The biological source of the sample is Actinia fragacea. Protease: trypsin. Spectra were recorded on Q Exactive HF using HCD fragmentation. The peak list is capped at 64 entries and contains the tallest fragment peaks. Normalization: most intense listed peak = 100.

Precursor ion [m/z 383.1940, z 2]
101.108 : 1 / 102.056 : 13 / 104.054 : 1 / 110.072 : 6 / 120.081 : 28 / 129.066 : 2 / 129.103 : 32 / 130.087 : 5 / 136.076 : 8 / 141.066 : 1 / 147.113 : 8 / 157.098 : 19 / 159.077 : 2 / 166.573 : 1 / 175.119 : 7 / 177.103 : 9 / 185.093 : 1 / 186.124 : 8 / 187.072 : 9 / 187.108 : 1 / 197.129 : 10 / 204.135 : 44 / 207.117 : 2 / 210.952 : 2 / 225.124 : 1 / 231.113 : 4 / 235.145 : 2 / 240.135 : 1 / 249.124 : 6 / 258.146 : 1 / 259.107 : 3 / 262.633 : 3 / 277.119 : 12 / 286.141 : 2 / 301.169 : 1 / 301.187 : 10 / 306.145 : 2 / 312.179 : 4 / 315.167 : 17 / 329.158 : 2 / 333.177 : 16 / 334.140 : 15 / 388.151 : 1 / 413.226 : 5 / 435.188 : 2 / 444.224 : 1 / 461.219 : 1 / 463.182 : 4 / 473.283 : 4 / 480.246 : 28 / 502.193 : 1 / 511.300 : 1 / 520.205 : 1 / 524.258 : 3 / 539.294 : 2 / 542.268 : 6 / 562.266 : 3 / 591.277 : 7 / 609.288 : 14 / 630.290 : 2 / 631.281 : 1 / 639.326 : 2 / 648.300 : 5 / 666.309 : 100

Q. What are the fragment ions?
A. {"y(1)": 147.113, "y(2)": 204.135, "y(3)": 333.177, "y(4)": 480.246, "y(5)": 609.288, "y(6)": 666.309, "b(2)": 157.098, "b(3)": 286.141, "y(1)-NH3": 130.087, "y(2)-H2O": 186.124, "y(2)-NH3": 187.108, "y(3)-H2O": 315.167, "y(5)-H2O": 591.277, "y(6)-H2O": 648.300, "a(2)": 129.103, "a(3)": 258.146, "int. GE-CO": 159.077, "int. GE": 187.072, "int. EF-CO": 249.124, "int. EF-H2O": 259.107, "int. EF": 277.119, "int. GEF": 334.140, "int. GEFE": 463.182, "immonium K": 101.108, "immonium E": 102.056, "immonium F": 120.081}

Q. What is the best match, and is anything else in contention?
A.
  VGEFEGK - near certain

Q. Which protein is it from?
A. Uncharacterized protein LOC116290938 (LOC116290938, A0A6P8HMQ5, Actinia tenebrosa), residues 392 to 398; number of other genes with the same peptide: 2.

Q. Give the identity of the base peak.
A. Ion: y(6). m/z: 666.309. Corresponds to the last 6 residues (GEFEGK), charge 1+.